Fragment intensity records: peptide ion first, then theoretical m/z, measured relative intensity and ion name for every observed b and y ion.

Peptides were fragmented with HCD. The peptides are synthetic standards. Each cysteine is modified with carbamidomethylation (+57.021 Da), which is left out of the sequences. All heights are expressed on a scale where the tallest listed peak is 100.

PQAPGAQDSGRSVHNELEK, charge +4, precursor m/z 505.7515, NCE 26
147.113[7%] y1
226.119[35%] b2
276.155[2%] y2
297.156[30%] b3
316.666[1%] y5++
385.196[5%] y6++
389.239[3%] y3
419.218[14%] y11+++
451.230[24%] b5
457.560[6%] y12+++
463.560[13%] b14+++
478.246[1%] y8++
500.246[26%] y13+++
501.575[5%] b15+++
518.282[3%] y4
522.267[26%] b6
523.925[7%] y14+++
533.257[1%] b11++
542.933[3%] y15+++
544.589[8%] b16+++
575.283[100%] y16+++
576.773[2%] b12++
582.284[6%] b17+++
584.807[8%] y10++
598.962[83%] y17+++
625.298[25%] b18+++
626.307[11%] b13++
628.323[20%] y11++
632.325[11%] y5
641.649[3%] y18+++
650.326[3%] b7
685.837[55%] y12++
694.837[2%] b14++
749.866[13%] y13++
765.353[4%] b8
769.384[1%] y6
813.895[7%] y15++
862.422[8%] y16++

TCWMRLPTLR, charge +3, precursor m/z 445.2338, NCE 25
175.119[2%] y1
243.655[2%] y4++
262.086[11%] b2
288.203[2%] y2
368.157[3%] b5++
378.248[3%] y6++
389.251[2%] y3
424.699[1%] b6++
443.768[15%] y7++
448.165[1%] b3
486.303[8%] y4
536.808[100%] y8++
599.388[1%] y5
616.823[30%] y9++
735.307[1%] b5
848.391[1%] b6

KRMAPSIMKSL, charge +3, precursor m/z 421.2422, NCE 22
132.102[69%] y1
219.134[30%] y2
244.144[14%] b4++
292.671[44%] b5++
296.180[16%] y5++
336.187[37%] b6++
347.229[14%] y3
388.223[45%] y7++
392.729[49%] b7++
458.249[14%] b8++
478.269[100%] y4
487.281[33%] b4
522.296[28%] b9++
565.812[36%] b10++
567.312[11%] y10++
591.353[37%] y5
671.366[26%] b6
678.385[39%] y6
775.438[11%] y7
784.450[15%] b7
915.490[16%] b8

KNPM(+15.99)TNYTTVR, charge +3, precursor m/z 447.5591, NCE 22
175.119[7%] y1
188.121[6%] y3++
238.645[7%] y4++
243.145[10%] b2
244.120[4%] b4++
274.187[11%] y2
294.644[5%] b5++
320.177[6%] y5++
340.198[1%] b3
351.666[12%] b6++
375.235[94%] y3
377.198[1%] y6++
427.722[2%] y7++
433.197[24%] b7++
476.283[100%] y4
483.721[9%] b8++
487.233[19%] b4
549.766[10%] y9++
588.281[10%] b5
639.346[53%] y5
702.324[26%] b6
753.389[6%] y6
854.437[2%] y7
865.387[6%] b7

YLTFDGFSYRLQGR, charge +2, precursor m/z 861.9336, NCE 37
175.119[15%] y1
232.140[6%] y2
277.155[27%] b2
360.199[12%] y3
378.202[7%] b3
440.243[2%] y7++
473.283[11%] y4
513.778[2%] y8++
542.288[100%] y9++
599.802[2%] y10++
673.336[5%] y11++
723.860[8%] y12++
780.402[4%] y13++
879.480[1%] y7
1083.569[4%] y9
1198.596[1%] y10
1250.584[2%] b10
1491.727[1%] b12

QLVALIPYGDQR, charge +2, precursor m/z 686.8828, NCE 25
175.119[1%] y1
242.150[16%] b2
303.178[9%] y2
341.218[13%] b3
368.175[2%] y6++
412.255[7%] b4
418.204[1%] y3
424.717[1%] y7++
475.226[2%] y4
525.340[15%] b5
566.311[1%] y10++
638.289[2%] y5
638.424[12%] b6
735.342[100%] y6
848.426[25%] y7
961.510[14%] y8
1032.547[24%] y9
1070.588[1%] b10
1131.616[18%] y10
1244.700[1%] y11

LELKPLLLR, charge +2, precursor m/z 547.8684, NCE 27
175.119[6%] y1
243.134[42%] b2
288.203[1%] y2
306.216[4%] y5++
356.218[11%] b3
370.263[8%] y6++
401.287[1%] y3
404.271[1%] b7++
426.805[26%] y7++
484.313[2%] b4
491.326[11%] y8++
514.371[2%] y4
581.366[1%] b5
611.424[100%] y5
694.450[1%] b6
739.519[13%] y6
807.534[1%] b7
852.603[16%] y7
920.618[1%] b8
981.646[1%] y8

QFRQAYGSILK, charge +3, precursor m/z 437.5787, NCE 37
147.113[100%] y1
216.621[2%] b3++
260.197[80%] y2
316.169[3%] b5++
373.281[10%] y3
432.235[68%] b3
460.313[12%] y4
517.334[63%] y5
560.294[28%] b4
591.835[3%] y10++
631.331[15%] b5
680.398[15%] y6
751.435[2%] y7
851.416[3%] b7
938.448[5%] b8

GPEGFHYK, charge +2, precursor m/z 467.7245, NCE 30
147.113[32%] y1
155.081[82%] b2
284.124[25%] b3
310.176[37%] y2
341.146[5%] b4
390.687[4%] y6++
439.214[92%] y7++
447.235[20%] y3
594.303[12%] y4
625.273[18%] b6
651.325[100%] y5
780.367[91%] y6
788.336[11%] b7

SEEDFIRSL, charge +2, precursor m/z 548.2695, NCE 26
132.102[6%] y1
217.082[69%] b2
219.134[11%] y2
346.124[9%] b3
375.235[29%] y3
439.206[4%] b7++
461.151[8%] b4
488.319[26%] y4
608.220[7%] b5
635.388[27%] y5
750.414[42%] y6
877.405[11%] b7
879.457[100%] y7